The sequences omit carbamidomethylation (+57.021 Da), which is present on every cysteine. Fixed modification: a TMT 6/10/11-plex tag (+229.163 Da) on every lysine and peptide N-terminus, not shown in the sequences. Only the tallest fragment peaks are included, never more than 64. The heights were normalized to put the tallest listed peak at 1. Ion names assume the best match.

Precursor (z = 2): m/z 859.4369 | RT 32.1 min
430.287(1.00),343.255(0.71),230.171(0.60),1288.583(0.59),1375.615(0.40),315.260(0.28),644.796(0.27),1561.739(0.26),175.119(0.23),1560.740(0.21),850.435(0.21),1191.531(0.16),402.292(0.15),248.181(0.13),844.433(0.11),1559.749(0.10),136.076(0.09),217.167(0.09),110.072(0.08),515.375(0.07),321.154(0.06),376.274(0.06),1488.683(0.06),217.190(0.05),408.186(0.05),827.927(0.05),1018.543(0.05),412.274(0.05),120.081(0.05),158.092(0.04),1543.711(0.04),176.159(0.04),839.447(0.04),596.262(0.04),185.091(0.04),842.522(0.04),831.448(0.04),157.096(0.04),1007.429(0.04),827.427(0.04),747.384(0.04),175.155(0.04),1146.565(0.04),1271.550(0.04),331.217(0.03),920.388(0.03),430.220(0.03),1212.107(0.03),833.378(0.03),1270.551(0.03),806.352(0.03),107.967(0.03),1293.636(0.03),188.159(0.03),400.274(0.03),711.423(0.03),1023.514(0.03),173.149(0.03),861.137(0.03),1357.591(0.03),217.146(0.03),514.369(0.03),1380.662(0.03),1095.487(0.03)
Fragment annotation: 175.119 -> y(1) +R, 833.378 -> y(7), 1007.429 -> y(9) +SS, 1191.531 -> y(11) +PS, 596.262 -> y(11)++, 1288.583 -> y(12) +P, 644.796 -> y(12)++, 1375.615 -> y(13) +S, 343.255 -> b(1) +L, 430.287 -> b(2) +S, 711.423 -> b(5) +PPS, 1293.636 -> b(11), 1380.662 -> b(12) +S, 158.092 -> y(1)-NH3, 321.154 -> y(2)-NH3, 408.186 -> y(3)-NH3, 1270.551 -> y(12)-H2O, 1271.550 -> y(12)-NH3, 1357.591 -> y(13)-H2O, 412.274 -> b(2)-H2O, 315.260 -> a(1), 402.292 -> a(2), 850.435 -> parent-H2O++, 157.096 -> int(SP-CO), 185.091 -> int(SP), 120.081 -> Imm-F, 136.076 -> Imm-Y, 230.171 -> tag ion
Match: LSPPSSSSSSFSYR (99%)
Chemical formula: C72[13C]4H117N18[15N]O26 | Precursor mass error: +4.1 ppm | Matched intensity: 71% | Cleavages seen: 8 of 13 | Species: Rattus norvegicus | Precursor neutral mass: 1716.859 Da | Stretches of unproven order: P4-S5, S8-F11

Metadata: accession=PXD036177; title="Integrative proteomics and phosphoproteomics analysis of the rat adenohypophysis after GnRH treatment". Organism of origin: Rattus norvegicus. Experimental condition: material: adenohypophysis; multiplexed conditions: negative control and GnRH (gonadorelin) treated. Digestion enzyme: trypsin. Recorded with HCD fragmentation (instrument: Q Exactive HF).